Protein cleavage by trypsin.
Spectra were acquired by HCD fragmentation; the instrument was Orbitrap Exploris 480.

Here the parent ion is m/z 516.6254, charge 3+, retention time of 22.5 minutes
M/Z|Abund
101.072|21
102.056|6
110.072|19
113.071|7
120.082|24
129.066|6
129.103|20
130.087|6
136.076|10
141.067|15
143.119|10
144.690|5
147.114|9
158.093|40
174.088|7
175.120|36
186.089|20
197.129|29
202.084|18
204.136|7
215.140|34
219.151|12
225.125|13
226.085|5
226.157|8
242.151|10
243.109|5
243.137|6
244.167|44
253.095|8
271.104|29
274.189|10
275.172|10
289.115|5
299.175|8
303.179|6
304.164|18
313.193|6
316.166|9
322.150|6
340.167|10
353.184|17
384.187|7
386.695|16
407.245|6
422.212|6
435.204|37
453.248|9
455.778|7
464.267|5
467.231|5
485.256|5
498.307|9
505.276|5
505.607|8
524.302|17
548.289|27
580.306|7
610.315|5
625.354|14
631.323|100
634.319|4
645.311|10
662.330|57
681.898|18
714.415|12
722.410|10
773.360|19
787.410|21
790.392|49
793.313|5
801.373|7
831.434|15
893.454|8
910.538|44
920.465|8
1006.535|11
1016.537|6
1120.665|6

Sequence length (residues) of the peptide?
It contains 15 residues.

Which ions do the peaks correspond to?
147.114 is y1, 244.167 is y2, 714.415 is y7, 407.245 is y8^2+, 910.538 is y9, 455.778 is y9^2+, 524.302 is y10^2+, 625.354 is y12^2+, 681.898 is y13^2+, 186.089 is b2, 299.175 is b3, 129.103 is y1-18, 130.087 is y1-17, 226.157 is y2-18, 158.093 is a2, 340.167 is int TTH, 453.248 is int LTTH, 101.072 is imm. Q, 110.072 is imm. H

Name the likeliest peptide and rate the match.
NALTTHPVTGQALPK
Assignment confidence: 99%

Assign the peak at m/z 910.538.
The peak at m/z 910.538 belongs to y9, i.e. the last 9 residues (PVTGQALPK), charge 1+.

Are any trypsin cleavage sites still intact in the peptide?
The peptide contains none.

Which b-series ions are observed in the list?
b2 and b3.